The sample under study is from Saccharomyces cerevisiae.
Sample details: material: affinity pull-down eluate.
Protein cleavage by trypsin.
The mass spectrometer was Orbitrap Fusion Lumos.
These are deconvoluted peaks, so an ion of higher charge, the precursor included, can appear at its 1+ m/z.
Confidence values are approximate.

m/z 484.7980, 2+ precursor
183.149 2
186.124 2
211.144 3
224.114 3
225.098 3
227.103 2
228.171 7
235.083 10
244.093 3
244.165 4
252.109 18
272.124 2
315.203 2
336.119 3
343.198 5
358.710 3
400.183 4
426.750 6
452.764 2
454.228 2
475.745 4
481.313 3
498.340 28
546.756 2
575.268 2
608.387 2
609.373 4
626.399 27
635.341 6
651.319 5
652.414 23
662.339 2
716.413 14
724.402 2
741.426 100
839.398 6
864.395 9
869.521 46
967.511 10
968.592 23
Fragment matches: 211.144 b2-NH3, 228.171 b2, 244.093 int(DQ), 315.203 a3, 343.198 b3, 426.750 y7-NH3++, 454.228 b4-NH3, 481.313 y4-NH3, 498.340 y4, 609.373 y5-NH3, 626.399 y5, 724.402 y6-NH3, 741.426 y6, 869.521 y7, 968.592 parent
Ranked matches:
  VKDQPLIR (high)
Modifications: none
Precursor mass error: -0.0 ppm
Share of listed intensity explained: 64%
Protein: Long-chain-fatty-acid--CoA ligase 4 (FAA4, P47912)
Position in protein: 26-33
Precursor neutral mass: 967.581 Da
Residues the ladder does not order: P5-R8